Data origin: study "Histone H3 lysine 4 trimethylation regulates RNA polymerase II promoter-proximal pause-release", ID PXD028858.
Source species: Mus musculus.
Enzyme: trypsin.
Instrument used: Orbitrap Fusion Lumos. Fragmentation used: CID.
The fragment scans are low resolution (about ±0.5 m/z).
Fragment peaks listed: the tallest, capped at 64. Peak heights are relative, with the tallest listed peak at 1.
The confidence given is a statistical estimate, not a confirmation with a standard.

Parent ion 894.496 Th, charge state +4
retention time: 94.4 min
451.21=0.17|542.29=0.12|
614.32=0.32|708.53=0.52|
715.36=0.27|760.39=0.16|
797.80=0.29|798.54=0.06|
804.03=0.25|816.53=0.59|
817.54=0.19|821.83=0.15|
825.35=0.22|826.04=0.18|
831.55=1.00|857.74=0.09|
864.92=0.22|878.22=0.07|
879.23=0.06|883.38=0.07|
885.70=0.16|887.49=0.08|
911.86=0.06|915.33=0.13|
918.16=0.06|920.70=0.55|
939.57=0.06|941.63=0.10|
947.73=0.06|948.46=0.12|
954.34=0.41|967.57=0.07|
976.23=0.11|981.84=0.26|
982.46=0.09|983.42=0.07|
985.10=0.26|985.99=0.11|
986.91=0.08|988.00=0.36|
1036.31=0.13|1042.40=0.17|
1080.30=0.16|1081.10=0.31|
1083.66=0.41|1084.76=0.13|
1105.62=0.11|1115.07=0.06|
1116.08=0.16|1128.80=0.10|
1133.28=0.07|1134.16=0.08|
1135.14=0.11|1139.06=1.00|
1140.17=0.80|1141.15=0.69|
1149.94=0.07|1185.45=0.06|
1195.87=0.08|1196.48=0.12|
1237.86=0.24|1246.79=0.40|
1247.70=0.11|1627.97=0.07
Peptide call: [TMTpro]-TFTVTEK[TMTpro]PEVIDASELTPAVTTYK[TMTpro] + a sodium ion in place of a proton (+21.982 Da) (site open), fairly high, 90%
Species: Streptococcus sp.
Precursor neutral mass: 3573.955 Da
Fragment ions: y1 (451.21) | y7^2 (542.29) | y2 (614.32) | b7^2 (708.53) | y3 (715.36) | y4-18 (798.54) | y12^2 (804.03) | y4 (816.53) | y4+i (817.54) | b9^2 (821.83) | y18^3 (864.92) | y5 (915.33) | y14^2 (918.16) | y20^3 (941.63) | y15^2 (967.57) | b12-18^2 (976.23) | b12^2 (985.10) | y7 (1083.66) | y7+i (1084.76) | b16^2 (1196.48) | b17-18^2 (1237.86) | b17^2 (1246.79)